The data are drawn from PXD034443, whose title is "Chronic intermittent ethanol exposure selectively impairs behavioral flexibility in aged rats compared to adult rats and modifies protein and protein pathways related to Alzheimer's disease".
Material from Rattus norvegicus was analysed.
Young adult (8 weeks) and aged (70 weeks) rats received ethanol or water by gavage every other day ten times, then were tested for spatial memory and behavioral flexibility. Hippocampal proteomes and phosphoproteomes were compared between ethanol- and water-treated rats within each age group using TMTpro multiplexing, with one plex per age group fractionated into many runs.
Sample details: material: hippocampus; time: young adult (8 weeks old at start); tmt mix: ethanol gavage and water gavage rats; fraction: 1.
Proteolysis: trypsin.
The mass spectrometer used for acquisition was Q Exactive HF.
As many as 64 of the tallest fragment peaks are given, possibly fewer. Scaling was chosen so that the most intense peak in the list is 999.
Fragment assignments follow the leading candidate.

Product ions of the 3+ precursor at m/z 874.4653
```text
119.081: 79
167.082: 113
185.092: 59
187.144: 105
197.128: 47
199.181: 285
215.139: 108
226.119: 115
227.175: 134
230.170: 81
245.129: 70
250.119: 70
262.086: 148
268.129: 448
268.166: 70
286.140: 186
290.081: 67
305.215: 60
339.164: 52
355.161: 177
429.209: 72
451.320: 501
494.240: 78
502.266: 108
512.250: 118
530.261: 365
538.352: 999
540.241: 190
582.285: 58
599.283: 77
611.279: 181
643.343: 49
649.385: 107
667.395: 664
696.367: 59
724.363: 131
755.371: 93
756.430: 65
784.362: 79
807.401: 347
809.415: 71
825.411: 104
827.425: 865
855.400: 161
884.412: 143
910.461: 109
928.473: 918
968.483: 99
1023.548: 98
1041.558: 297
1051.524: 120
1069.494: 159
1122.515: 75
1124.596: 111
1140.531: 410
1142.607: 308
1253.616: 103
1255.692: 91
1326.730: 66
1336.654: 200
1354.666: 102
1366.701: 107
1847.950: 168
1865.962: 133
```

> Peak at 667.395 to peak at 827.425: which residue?
Observed 160.030, residue mass 160.031, matched to cysteine (C) with carbamidomethylation.

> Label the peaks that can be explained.
y1 +K(tmtpro) (451.320); y2 +S (538.352); y3 +E (667.395); y4 +C(cam) (827.425); y5 +T (928.473); y6 +L (1041.558); y7 +T (1142.607); y8 +L (1255.692); y9 +A (1326.730); y14 (1865.962); b2 +II (227.175); b7 (756.430); b13 (1366.701); y3-H2O (649.385); y4-H2O (809.415); y5-H2O (910.461); y6-H2O (1023.548); y7-H2O (1124.596); y14-H2O (1847.950); a2 (199.181); int. PS-H2O (167.082); int. PS (185.092); int. LT-CO (187.144); int. LT-H2O (197.128); int. LT (215.139); int. PQ (226.119); int. PF (245.129); int. TC(cam) (262.086); int. PST-H2O (268.129); int. PST (286.140); int. C(cam)E (290.081); int. PQE (355.161); int. PSTPF (530.261); int. PQEGQ (540.241); int. PFPQE (599.283); int. PQEGQA (611.279); tag ion (305.215)

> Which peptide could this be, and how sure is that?
IIPSTPFPQEGQALTLTC(cam)ESK(tmtpro)
Assignment confidence: 99%

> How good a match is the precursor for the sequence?
The calculated value is m/z 874.4654, and the resulting error is -0.1 ppm.

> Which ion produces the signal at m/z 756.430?
The peak at m/z 756.430 comes from b7, that is, the first 7 residues (IIPSTPF), charge 1+.

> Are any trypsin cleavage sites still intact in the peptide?
No, none.